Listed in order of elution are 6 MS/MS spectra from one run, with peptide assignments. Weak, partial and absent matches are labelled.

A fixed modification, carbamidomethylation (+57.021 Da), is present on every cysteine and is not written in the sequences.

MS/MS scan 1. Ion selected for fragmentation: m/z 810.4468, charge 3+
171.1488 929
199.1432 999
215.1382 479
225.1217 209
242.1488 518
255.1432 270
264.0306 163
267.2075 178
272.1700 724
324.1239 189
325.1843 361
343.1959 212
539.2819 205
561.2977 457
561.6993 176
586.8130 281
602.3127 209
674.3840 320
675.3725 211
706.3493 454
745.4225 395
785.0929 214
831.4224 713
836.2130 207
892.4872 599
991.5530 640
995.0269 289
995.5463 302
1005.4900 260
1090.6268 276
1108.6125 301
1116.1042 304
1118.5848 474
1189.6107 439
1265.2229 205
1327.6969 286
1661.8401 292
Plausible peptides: {"VVLQTLLPTHHAIEAVTFGEPR as its M+1 isotope": 0.90}
Assigned peaks: {"y2 +PR": 272.1700, "y6": 706.3493, "y9 +EAV": 1005.4900, "y10 +I": 1118.5848, "y11 +A": 1189.6107, "y15": 1661.8401, "y15++": 831.4224, "y18++ +TLL": 995.0269, "b2 +VV": 199.1432, "y2-NH3": 255.1432, "a2": 171.1488, "internal-TL": 215.1382, "internal-LQ": 242.1488, "internal-LQT-H2O": 325.1843, "internal-LQT": 343.1959}

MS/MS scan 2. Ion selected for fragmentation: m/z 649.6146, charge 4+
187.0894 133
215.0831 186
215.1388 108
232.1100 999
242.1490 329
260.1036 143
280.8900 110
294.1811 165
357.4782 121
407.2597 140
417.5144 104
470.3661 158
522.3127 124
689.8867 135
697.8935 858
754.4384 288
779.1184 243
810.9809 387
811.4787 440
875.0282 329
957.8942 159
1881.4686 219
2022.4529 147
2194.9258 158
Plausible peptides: {"CVSALDSLKLIPEQQVGVNIVRR as its M+1 isotope": 0.90}
Assigned peaks: {"y7++": 407.2597, "y12++": 697.8935, "y13++ +I": 754.4384, "y14++ +L": 810.9809, "y15++ +K": 875.0282, "y21+++": 779.1184, "b2 +CV": 260.1036, "a2": 232.1100, "y14++ iso1": 811.4787}

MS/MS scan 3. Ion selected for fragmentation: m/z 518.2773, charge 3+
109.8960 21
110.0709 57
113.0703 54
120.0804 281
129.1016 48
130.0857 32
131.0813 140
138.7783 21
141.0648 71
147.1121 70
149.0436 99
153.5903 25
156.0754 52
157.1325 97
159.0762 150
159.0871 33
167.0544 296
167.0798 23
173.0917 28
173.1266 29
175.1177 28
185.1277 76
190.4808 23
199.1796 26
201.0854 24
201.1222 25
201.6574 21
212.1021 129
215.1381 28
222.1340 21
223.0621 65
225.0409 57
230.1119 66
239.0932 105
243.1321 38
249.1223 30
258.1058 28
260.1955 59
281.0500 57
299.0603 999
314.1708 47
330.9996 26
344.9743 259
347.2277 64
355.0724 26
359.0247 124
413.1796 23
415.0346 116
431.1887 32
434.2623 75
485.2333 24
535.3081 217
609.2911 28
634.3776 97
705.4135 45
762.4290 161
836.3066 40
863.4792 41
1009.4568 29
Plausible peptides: {"GTALEAFTGAVTSSLK": 0.99}
Assigned peaks: {"y1 +K": 147.1121, "y2 +L": 260.1955, "y3 +S": 347.2277, "y4 +S": 434.2623, "y5 +T": 535.3081, "y6 +V": 634.3776, "y7 +A": 705.4135, "y8 +G": 762.4290, "y9 +T": 863.4792, "b2 +GT": 159.0762, "b3 +A": 230.1119, "y1-H2O": 129.1016, "y1-NH3": 130.0857, "b2-H2O": 141.0648, "b3-H2O": 212.1021, "a2": 131.0813, "internal-ALE": 314.1708, "F immonium": 120.0804}

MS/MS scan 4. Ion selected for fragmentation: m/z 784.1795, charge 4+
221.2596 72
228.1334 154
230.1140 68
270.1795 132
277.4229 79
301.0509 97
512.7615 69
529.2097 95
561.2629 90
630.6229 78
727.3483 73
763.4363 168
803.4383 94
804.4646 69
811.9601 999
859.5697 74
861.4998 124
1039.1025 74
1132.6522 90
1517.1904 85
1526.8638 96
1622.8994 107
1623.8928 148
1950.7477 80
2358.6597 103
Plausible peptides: {"VQSTVPDMNAVGLVVPPQATDSQVIGLLKR as its M+1 isotope": 0.55}
Assigned peaks: {"y14++": 763.4363, "y15 +P": 1622.8994, "y15++": 811.9601, "y16++ +V": 861.4998, "b2 +VQ": 228.1334, "b7": 727.3483, "y15-NH3++": 803.4383, "internal-VGL": 270.1795, "y15 iso1": 1623.8928}

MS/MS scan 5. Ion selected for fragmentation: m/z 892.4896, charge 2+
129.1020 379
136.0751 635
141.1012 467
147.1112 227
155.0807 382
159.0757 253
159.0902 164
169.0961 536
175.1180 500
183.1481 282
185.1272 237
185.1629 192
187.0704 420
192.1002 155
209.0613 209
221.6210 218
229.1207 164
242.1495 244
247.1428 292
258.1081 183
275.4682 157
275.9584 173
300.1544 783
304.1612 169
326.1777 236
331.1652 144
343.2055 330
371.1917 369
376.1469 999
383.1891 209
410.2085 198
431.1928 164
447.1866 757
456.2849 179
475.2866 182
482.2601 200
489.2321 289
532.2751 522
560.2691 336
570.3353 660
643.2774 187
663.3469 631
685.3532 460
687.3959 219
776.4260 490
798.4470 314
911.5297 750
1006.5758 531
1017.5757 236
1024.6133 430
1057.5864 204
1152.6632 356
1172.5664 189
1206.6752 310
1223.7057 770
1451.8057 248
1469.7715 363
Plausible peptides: {"APYDIAQIIIDNLPAR as its M+1 isotope": 0.99}
Assigned peaks: {"y1 +R": 175.1180, "y3 +PA": 343.2055, "y4 +L": 456.2849, "y5 +N": 570.3353, "y6 +D": 685.3532, "y7 +I": 798.4470, "y8 +I": 911.5297, "y9 +I": 1024.6133, "y10 +Q": 1152.6632, "y11 +A": 1223.7057, "y13 +DI": 1451.8057, "b2 +AP": 169.0961, "b4 +YD": 447.1866, "b5 +I": 560.2691, "y3-NH3": 326.1777, "y11-NH3": 1206.6752, "a2": 141.1012, "a3": 304.1612, "a5": 532.2751, "internal-IA": 185.1272, "internal-QI": 242.1495, "internal-DIA": 300.1544, "internal-PYD": 376.1469, "internal-PYDI": 489.2321, "Y immonium": 136.0751}

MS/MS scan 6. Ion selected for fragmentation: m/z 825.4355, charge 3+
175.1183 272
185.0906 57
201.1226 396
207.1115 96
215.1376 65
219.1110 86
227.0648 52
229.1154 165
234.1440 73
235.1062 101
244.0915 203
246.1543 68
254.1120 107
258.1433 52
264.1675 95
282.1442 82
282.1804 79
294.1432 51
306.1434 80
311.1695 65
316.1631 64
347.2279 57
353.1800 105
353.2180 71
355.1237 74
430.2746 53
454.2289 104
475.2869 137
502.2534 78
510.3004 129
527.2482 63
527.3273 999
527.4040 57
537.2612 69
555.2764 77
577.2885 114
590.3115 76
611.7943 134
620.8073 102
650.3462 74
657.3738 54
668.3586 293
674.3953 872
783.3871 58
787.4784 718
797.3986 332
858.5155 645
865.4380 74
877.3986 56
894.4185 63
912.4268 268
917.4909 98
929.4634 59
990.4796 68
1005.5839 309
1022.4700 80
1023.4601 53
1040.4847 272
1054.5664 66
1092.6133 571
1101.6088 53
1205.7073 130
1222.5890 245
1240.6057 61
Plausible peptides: {"DLPPSATTLEDQLSFALFPAIAR as its M+1 isotope": 0.95}
Assigned peaks: {"y1 +R": 175.1183, "y2 +A": 246.1543, "y4 +AI": 430.2746, "y5 +P": 527.3273, "y5++": 264.1675, "y6 +F": 674.3953, "y7 +L": 787.4784, "y8 +A": 858.5155, "y9 +F": 1005.5839, "y10 +S": 1092.6133, "y11 +L": 1205.7073, "b2 +DL": 229.1154, "b8": 783.3871, "y5-NH3": 510.3004, "y6-NH3": 657.3738, "a2": 201.1226, "internal-PS": 185.0906, "internal-SF-CO": 207.1115, "internal-TL": 215.1376, "internal-FA": 219.1110, "internal-SF": 235.1062, "internal-DQ": 244.0915, "internal-PPS": 282.1442, "internal-PAI": 282.1804, "internal-SFA": 306.1434, "internal-FPA": 316.1631, "internal-PPSA": 353.1800, "internal-PAIA": 353.2180, "internal-PPSAT": 454.2289, "internal-PPSATT": 555.2764}

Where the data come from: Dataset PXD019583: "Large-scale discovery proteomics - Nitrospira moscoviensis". Origin (species): Nitrospira moscoviensis. The sample: run type: fraction series; strain: M-1; genome: NZ_CP011801.1; material: cells; medium: NOB mineral salts medium with nitrite; setting: membrane bioreactor, steady state; extract: soluble protein fraction, high pH reversed-phase fractionated; fraction: high pH fraction 7. The sample was digested using trypsin. The measurements were made on Q Exactive.